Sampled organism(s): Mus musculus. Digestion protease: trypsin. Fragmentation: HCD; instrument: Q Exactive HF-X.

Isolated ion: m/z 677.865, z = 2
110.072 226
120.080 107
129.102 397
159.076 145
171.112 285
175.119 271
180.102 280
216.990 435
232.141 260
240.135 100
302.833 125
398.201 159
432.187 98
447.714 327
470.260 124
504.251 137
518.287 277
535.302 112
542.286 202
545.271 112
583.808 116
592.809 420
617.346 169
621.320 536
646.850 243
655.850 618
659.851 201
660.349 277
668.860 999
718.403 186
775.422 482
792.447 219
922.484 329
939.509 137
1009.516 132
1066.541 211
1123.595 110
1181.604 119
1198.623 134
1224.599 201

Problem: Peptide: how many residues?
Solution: 13 amino acid residues.

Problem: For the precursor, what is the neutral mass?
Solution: The expression (m/z − 1.00728) × 2 evaluates to 1353.715 Da.

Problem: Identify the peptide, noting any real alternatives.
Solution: IGTGSFGTVFRGR
How sure: 0.99

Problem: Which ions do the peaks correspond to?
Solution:
120.080 imm(F)
159.076 int GT
171.112 b2
175.119 y1
232.141 y2
398.201 b5-H2O
470.260 y8++
518.287 y4-NH3
535.302 y4
542.286 y10++
545.271 b6-H2O
583.808 y11-H2O++
592.809 y11++
617.346 y5-NH3
621.320 y12++
668.860 precursor-H2O++
718.403 y6-NH3
775.422 y7-NH3
792.447 y7
922.484 y8-NH3
939.509 y8
1009.516 y9-NH3
1066.541 y10-NH3
1123.595 b11
1224.599 y12-NH3

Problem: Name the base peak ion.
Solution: Ion: precursor-H2O++. m/z: 668.860. Corresponds to the whole peptide after loss of water.